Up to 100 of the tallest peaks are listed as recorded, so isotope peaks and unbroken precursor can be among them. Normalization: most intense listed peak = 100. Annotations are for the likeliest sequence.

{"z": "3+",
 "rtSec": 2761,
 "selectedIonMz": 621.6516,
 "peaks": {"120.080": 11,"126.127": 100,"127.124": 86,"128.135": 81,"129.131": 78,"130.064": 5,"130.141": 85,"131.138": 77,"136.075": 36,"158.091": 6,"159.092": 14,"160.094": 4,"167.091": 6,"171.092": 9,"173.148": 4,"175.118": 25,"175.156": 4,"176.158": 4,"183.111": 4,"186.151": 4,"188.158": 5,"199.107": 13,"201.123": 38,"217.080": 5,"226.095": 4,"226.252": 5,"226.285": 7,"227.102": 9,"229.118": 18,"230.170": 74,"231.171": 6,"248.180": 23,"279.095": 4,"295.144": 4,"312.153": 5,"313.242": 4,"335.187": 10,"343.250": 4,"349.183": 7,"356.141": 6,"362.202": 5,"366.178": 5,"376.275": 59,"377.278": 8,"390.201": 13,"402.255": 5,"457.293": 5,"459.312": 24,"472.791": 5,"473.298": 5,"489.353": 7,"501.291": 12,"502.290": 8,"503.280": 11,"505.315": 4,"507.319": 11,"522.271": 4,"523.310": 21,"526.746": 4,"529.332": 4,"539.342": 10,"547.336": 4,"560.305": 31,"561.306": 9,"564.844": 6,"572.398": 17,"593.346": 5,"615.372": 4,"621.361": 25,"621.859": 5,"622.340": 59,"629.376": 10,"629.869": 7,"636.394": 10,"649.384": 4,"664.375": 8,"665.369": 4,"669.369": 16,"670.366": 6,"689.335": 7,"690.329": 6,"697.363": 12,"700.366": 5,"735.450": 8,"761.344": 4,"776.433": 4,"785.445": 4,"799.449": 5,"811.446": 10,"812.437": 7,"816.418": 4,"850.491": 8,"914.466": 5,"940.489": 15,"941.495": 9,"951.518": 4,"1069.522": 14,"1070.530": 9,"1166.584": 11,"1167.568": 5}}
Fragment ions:
y1 +R: 175.118
y5: 664.375
y6 +F: 811.446
y7 +E: 940.489
y8 +E: 1069.522
y9 +P: 1166.584
b1 +(tmt)-C(cam): 390.201
b2 +L: 503.280
b3 +G: 560.305
b4 +H: 697.363
b4^2+: 349.183
b7^2+ +PEE: 526.746
y1-NH3: 158.091
a1: 362.202
a4: 669.369
F immonium: 120.080
Y immonium: 136.075
tag ion: 230.170
reporter ion: 126.127
reporter ion: 127.124
reporter ion: 128.135
reporter ion: 129.131
reporter ion: 130.141
reporter ion: 131.138
tag ion isotope: 231.171
b3 isotope: 561.306
y7 isotope: 941.495
y8 isotope: 1070.530
Hits:
* (tmt)-C(cam)LGHPEEFYNLVR (0.99)
Modifications: a TMT 6/10/11-plex tag on the N-terminus and carbamidomethylation on C1
Molecular formula: C81[13C]4H128N21[15N]O23S
Intensity explained: 56%
From protein: Squalene synthase (FDFT1, P37268)
Protein positions: 6-18
Taxon: Homo sapiens
Order not fixed by the main ion series: Y9-V12

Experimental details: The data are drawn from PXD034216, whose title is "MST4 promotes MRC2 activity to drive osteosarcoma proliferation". Species sampled: Homo sapiens. Sample conditions: strain: SaOS-2; material: osteosarcoma cells; tmt mix: MST4 overexpression and empty vector control, three replicates each. The proteins underwent trypsin digestion. Precursors were fragmented using HCD; instrument: Orbitrap Fusion.